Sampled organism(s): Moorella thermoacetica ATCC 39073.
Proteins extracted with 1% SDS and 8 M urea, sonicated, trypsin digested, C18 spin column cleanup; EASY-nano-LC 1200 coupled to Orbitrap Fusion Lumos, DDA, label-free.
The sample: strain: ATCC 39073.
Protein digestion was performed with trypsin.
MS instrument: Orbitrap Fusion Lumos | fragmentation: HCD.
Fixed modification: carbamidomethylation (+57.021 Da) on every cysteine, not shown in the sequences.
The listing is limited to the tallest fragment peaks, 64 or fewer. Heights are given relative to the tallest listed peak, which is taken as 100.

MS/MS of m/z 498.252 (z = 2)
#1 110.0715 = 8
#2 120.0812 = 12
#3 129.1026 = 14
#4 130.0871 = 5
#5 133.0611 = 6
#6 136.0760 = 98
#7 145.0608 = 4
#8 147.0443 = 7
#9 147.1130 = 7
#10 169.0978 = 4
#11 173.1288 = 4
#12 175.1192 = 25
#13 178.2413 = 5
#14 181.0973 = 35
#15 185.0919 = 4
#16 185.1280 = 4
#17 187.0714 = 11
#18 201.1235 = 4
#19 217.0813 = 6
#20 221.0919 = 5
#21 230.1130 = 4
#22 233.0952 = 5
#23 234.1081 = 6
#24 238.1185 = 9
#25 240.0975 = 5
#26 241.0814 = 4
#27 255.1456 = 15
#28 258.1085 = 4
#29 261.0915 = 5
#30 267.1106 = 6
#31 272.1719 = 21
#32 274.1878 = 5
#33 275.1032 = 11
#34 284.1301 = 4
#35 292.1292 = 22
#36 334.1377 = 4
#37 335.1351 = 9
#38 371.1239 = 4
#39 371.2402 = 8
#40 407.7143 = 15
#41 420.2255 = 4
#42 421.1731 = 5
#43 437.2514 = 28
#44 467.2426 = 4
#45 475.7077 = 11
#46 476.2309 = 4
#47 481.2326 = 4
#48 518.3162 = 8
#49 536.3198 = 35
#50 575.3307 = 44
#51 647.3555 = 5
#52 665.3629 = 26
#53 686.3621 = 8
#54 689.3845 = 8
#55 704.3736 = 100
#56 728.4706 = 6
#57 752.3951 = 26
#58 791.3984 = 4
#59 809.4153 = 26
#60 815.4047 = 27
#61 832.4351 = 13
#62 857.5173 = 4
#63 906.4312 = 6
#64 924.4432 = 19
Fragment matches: y1 +R at 175.12; y2 +P at 272.17; y3 +V at 371.24; y5 +GF at 575.33; y6 +E at 704.37; y7 +Q at 832.44; b2 +YQ at 292.13; b3 +E at 421.17; y2-NH3 at 255.15; y6-H2O at 686.36; y7-NH3 at 815.40; y7-H2O 2+ at 407.71; b2-NH3 at 275.10; internal-EG at 187.07; internal-QE-CO at 230.11; internal-QE-H2O at 240.10; internal-QE at 258.11; internal-EGF at 334.14; imm(F) at 120.08; imm(Y) at 136.08
Likeliest peptide: YQEGFVPR
Confidence in the match: 99%
Molecular formula: C46H66N12O13 | Matched intensity: 53% | Bond coverage: 6 of 7 | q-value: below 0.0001